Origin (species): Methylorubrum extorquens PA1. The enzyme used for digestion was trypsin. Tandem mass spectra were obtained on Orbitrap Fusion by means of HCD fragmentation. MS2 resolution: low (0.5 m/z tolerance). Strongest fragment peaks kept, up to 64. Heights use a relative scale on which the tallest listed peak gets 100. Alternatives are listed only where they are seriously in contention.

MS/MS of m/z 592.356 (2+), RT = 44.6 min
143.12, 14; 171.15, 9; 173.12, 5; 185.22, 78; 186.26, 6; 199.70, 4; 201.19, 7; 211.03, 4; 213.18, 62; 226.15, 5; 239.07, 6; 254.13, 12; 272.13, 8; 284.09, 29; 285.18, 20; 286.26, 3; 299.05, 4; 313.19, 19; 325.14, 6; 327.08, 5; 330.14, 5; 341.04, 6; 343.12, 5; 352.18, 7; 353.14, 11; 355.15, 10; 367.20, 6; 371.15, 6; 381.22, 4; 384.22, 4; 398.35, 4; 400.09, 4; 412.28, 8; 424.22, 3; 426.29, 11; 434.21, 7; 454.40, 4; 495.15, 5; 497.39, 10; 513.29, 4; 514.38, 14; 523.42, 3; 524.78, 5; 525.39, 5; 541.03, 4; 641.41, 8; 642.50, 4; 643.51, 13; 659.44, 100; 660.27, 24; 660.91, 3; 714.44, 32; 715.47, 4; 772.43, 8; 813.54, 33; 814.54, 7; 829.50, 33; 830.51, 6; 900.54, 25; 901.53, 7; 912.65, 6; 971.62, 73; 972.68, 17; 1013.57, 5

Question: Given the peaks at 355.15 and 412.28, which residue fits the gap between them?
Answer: Gap of 57.13 observed, consistent with residue mass 57.02 for glycine (G).

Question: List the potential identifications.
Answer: LVAAGIPQSSIK
ID confidence: confident, 99%
Next best: -

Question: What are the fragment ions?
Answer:
* 659.44 = y6
* 185.22 = a2
* 971.62 = y10
* 213.18 = b2
* 829.50 = y8
* 284.09 = b3
* 900.54 = y9
* 660.27 = y6 M+1
* 972.68 = y10 M+1
* 497.39 = a6
* 355.15 = b4
* 641.41 = y6-H2O
* 772.43 = y7
* 412.28 = b5
* 434.21 = y4
* 901.53 = y9 M+1
* 830.51 = y8 M+1
* 525.39 = b6
* 384.22 = a5
* 642.50 = y6-H2O M+1

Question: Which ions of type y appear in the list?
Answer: y4, y6, y7, y8, y9 and y10.